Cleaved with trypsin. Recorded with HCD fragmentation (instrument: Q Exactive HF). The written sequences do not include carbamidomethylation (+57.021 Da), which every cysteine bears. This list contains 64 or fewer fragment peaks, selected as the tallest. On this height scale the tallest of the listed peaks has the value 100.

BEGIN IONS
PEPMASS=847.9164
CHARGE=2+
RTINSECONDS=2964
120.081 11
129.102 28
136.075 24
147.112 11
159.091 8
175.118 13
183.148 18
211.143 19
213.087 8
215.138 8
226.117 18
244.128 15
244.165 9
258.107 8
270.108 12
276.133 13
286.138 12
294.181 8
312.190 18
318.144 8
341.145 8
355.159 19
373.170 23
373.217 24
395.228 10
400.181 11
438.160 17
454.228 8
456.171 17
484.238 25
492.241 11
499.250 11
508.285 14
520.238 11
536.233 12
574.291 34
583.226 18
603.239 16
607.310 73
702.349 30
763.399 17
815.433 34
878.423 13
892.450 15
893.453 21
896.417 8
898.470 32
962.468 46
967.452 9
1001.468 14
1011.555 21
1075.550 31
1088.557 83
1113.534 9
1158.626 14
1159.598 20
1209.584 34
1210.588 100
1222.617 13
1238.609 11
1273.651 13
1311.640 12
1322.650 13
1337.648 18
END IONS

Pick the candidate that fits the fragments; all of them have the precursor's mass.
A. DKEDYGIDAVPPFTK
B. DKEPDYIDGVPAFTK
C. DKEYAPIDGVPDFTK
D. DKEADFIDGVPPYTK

C: DKEYAPIDGVPDFTK. Tally of matched b and y ions: 5 for A, 5 for B, 11 for C and 5 for D.

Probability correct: 98%
Labelled peaks: y1 at 147.11 | y3 at 395.23 | y5 at 607.31 | y7 at 763.40 | y8 at 878.42 | y10 at 1088.56 | y11 at 1159.60 | y12 at 1322.65 | b2 at 244.13 | b3 at 373.17 | b4 at 536.23 | y1-H2O at 129.10 | y4-H2O at 492.24 | b2-H2O at 226.12 | b3-H2O at 355.16 | internal IDG at 286.14 | imm. F at 120.08 | imm. Y at 136.08